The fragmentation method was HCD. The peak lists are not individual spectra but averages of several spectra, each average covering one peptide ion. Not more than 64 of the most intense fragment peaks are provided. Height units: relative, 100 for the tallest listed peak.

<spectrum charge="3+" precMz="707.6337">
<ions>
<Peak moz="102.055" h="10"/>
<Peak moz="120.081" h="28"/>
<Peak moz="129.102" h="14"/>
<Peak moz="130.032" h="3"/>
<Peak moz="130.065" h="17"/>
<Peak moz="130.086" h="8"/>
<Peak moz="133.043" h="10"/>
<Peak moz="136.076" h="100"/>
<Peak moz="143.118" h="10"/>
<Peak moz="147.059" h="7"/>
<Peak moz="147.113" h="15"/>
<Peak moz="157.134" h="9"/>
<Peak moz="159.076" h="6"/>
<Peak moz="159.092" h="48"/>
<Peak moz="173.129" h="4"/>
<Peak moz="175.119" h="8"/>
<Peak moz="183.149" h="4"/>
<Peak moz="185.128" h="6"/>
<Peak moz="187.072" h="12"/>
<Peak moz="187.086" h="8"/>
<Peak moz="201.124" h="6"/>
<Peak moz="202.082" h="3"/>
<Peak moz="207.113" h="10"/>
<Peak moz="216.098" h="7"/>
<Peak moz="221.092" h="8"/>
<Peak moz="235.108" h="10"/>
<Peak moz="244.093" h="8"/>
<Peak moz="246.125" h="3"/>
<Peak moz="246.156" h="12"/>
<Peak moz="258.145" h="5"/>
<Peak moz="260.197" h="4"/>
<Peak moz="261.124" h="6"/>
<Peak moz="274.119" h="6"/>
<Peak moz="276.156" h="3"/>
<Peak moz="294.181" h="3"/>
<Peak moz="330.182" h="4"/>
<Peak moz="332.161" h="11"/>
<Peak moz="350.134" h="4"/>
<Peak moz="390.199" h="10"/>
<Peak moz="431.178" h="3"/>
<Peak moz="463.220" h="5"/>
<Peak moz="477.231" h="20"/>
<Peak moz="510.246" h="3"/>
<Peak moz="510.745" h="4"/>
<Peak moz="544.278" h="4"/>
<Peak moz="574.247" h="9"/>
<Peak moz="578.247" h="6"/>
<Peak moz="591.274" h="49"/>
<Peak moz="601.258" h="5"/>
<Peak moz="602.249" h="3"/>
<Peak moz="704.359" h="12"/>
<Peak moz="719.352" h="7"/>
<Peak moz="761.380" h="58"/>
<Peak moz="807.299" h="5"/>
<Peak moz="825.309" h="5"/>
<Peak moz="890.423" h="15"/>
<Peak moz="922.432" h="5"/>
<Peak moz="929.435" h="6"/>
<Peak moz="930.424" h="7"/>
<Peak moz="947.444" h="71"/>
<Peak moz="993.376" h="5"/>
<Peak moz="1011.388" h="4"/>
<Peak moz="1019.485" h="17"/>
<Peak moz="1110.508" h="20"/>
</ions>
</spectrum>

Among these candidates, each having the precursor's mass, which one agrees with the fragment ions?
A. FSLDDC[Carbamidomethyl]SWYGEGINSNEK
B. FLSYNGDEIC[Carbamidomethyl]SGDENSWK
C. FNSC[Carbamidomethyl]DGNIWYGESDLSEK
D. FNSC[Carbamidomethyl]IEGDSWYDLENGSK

Answer: A

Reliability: 99%
Marked peaks: 147.113 = y1 +K; 276.156 = y2 +E; 390.199 = y3 +N; 477.231 = y4 +S; 591.274 = y5 +N; 704.359 = y6 +I; 761.380 = y7 +G; 890.423 = y8 +E; 947.444 = y9 +G; 1110.508 = y10 +Y; 235.108 = b2 +FS; 463.220 = b4 +LD; 578.247 = b5 +D; 825.309 = b7 +C[Carbamidomethyl]S; 1011.388 = b8 +W; 129.102 = y1-H2O; 130.086 = y1-NH3; 258.145 = y2-H2O; 574.247 = y5-NH3; 929.435 = y9-H2O; 930.424 = y9-NH3; 330.182 = b3-H2O; 807.299 = b7-H2O; 993.376 = b8-H2O; 207.113 = a2; 159.076 = internal-GE-CO; 173.129 = internal-SL-CO; 187.072 = internal-GE; 201.124 = internal-SL; 202.082 = internal-NS; 216.098 = internal-NE-CO; 221.092 = internal-YG; 244.093 = internal-NE; 246.125 = internal-SW-CO; 274.119 = internal-SW; 350.134 = internal-YGE; 431.178 = internal-SLDD; 102.055 = immonium E; 120.081 = immonium F; 133.043 = immonium C(cam); 136.076 = immonium Y; 159.092 = immonium W